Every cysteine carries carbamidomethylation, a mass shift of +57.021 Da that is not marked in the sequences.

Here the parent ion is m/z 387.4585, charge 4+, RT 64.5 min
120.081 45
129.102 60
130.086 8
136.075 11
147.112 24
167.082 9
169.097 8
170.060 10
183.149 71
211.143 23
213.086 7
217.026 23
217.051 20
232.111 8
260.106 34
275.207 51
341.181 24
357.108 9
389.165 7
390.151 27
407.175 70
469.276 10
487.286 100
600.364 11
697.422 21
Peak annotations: 120.081 imm F, 129.102 y1-H2O, 130.086 y1-NH3, 147.112 y1, 169.097 internal AP, 183.149 internal PI-CO, 211.143 internal PI, 213.086 internal PD, 232.111 a2, 260.106 b2, 275.207 y2, 341.181 internal PDK, 389.165 b3-H2O, 390.151 b3-NH3, 407.175 b3, 469.276 y4-H2O, 487.286 y4, 600.364 y5, 697.422 y6
Potential peptides:
* QMFMQLAPIPDKK: confident, 99%
Formula: C70H115N17O18S2
Calculated monoisotopic mass: 1545.8047 Da
Share of listed intensity explained: 88%
Protein match: Translation initiation factor IF-3 (infC, Q8DV22)
Position in protein: 164-176
Taxon: Streptococcus mutans
Neutral mass: 1545.805 Da

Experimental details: Sample from Streptococcus mutans serotype C. The sample: material: cytoplasmic membrane; medium: Terleckyj defined medium; genotype: srtA deletion. Peptides were generated by digestion with trypsin. Spectra from Q Exactive HF.